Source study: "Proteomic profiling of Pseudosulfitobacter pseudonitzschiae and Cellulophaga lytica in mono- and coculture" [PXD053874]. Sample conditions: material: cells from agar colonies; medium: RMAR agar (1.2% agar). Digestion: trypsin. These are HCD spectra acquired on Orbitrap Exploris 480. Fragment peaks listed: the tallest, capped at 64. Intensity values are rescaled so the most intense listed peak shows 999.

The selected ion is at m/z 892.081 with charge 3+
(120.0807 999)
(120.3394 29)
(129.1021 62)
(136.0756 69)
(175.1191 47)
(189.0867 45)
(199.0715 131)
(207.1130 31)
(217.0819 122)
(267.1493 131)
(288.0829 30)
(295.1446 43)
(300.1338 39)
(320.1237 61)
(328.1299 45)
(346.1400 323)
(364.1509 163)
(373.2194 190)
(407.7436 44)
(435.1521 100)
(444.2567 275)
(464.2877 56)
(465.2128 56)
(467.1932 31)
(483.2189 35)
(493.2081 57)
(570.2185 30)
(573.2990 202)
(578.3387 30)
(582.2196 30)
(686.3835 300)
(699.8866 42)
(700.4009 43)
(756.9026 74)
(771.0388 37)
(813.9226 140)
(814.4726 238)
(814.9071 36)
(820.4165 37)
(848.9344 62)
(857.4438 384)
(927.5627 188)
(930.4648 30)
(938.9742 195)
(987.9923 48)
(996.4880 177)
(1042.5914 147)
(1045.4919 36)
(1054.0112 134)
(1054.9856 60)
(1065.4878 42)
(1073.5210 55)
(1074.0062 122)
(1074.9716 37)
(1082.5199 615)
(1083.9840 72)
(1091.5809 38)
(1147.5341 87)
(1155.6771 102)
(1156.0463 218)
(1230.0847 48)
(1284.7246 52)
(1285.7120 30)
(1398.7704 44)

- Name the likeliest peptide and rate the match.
  ESFFGDDYSNNNELDIKLEAPTR
ID confidence: high

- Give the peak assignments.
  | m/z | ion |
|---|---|
| 175.1191 | y1 |
| 373.2194 | y3 |
| 444.2567 | y4 |
| 573.2990 | y5 |
| 686.3835 | y6 |
| 814.4726 | y7 |
| 407.7436 | y7²⁺ |
| 927.5627 | y8 |
| 464.2877 | y8²⁺ |
| 1042.5914 | y9 |
| 1155.6771 | y10 |
| 578.3387 | y10²⁺ |
| 1284.7246 | y11 |
| 1398.7704 | y12 |
| 699.8866 | y12²⁺ |
| 756.9026 | y13²⁺ |
| 813.9226 | y14²⁺ |
| 857.4438 | y15²⁺ |
| 938.9742 | y16²⁺ |
| 996.4880 | y17²⁺ |
| 1054.0112 | y18²⁺ |
| 1082.5199 | y19²⁺ |
| 1156.0463 | y20²⁺ |
| 771.0388 | y20³⁺ |
| 217.0819 | b2 |
| 364.1509 | b3 |
| 848.9344 | y15-NH3²⁺ |
| 930.4648 | y16-NH3²⁺ |
| 1045.4919 | y18-NH3²⁺ |
| 1074.0062 | y19-NH3²⁺ |
| 1147.5341 | y20-NH3²⁺ |
| 199.0715 | b2-H2O |
| 346.1400 | b3-H2O |
| 493.2081 | b4-H2O |
| 189.0867 | a2 |
| 267.1493 | internal FF-CO |
| 288.0829 | internal GDD |
| 295.1446 | internal FF |
| 320.1237 | internal FGD |
| 435.1521 | internal FGDD |
| 467.1932 | internal FFGD |
| 120.0807 | immonium F |
| 136.0756 | immonium Y |